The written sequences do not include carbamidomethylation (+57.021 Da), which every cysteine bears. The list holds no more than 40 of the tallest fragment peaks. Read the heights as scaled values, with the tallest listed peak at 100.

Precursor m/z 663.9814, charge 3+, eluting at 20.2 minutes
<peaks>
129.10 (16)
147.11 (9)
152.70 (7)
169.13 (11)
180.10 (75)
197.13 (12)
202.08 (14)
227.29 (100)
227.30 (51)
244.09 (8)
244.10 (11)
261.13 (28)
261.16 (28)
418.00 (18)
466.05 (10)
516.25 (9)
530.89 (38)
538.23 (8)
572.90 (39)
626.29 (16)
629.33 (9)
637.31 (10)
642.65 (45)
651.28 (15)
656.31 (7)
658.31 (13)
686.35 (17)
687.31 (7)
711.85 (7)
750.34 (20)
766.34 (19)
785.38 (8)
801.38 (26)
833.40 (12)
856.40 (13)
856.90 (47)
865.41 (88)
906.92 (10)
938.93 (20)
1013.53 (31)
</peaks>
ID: LM[Oxidation]QDDNRGLEQGIQDNK
Chance of being right: 99%
Alternative assignments: nothing close
PTMs: oxidation on M2
Formula: C79H132N26O32S
Monoisotopic mass: 1988.9222 Da
Precursor mass error: +0.1 ppm
Matched intensity: 28%
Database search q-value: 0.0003
Order not fixed by the main ion series: R7-G12, I13-D15
Interpreted peaks: y1 +K at 147.11; y2 +N at 261.16; y11²⁺ at 629.33; y12²⁺ +N at 686.35; y14²⁺ +DD at 801.38; y16²⁺ +M[Oxidation]Q at 938.93; y16³⁺ at 626.29; b2 +LM[Oxidation] at 261.13; b12²⁺ at 687.31; y1-H2O at 129.10; y7-NH3 at 785.38; y16-CH4SO²⁺ at 906.92; b2-CH4SO at 197.13; prec-CH4SO³⁺ at 642.65; prec-NH3³⁺ at 658.31

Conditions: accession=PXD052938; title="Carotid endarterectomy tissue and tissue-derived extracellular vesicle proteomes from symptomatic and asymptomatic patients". The sample was sourced from Homo sapiens. enzyme=trypsin. Instrument: Orbitrap Exploris 480; fragmentation: HCD.